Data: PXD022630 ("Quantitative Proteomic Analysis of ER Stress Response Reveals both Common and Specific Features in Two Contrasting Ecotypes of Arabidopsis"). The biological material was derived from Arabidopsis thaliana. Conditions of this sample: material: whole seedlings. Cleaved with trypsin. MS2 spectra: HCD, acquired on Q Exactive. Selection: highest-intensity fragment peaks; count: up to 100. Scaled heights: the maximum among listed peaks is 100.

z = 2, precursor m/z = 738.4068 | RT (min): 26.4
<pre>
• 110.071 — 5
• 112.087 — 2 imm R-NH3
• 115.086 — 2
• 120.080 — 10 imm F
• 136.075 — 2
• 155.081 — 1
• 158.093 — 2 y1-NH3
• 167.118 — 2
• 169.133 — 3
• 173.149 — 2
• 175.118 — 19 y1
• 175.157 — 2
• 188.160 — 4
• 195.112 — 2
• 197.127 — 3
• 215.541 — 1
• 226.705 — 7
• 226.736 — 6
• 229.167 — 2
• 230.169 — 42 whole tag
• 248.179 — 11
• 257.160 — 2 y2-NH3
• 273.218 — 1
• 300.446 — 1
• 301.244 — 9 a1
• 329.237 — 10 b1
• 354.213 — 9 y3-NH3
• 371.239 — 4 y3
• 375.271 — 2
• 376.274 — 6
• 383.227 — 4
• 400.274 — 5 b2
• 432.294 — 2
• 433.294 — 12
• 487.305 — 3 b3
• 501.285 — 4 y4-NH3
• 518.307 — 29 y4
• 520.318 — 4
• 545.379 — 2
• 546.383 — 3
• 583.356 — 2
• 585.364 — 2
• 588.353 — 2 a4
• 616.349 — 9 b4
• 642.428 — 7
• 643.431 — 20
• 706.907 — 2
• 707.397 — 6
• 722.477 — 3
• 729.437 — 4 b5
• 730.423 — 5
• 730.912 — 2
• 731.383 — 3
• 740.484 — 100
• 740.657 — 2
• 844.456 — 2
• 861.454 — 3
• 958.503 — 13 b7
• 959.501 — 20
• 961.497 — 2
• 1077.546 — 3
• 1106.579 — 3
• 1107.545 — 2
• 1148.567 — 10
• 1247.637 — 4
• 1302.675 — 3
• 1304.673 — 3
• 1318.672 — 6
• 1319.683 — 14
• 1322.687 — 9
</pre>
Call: (+229.16)-VASEINDFPVR, probability 99%
Mods: a TMT 6/10/11-plex tag on the N-terminus
Molecular formula: C63[13C]4H107N16[15N]O20
Monoisotopic mass: 1474.7983 Da
Share of listed intensity explained: 35%
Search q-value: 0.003
Measured neutral mass: 1474.799 Da
Order taken from the database: N6-D7, P9-V10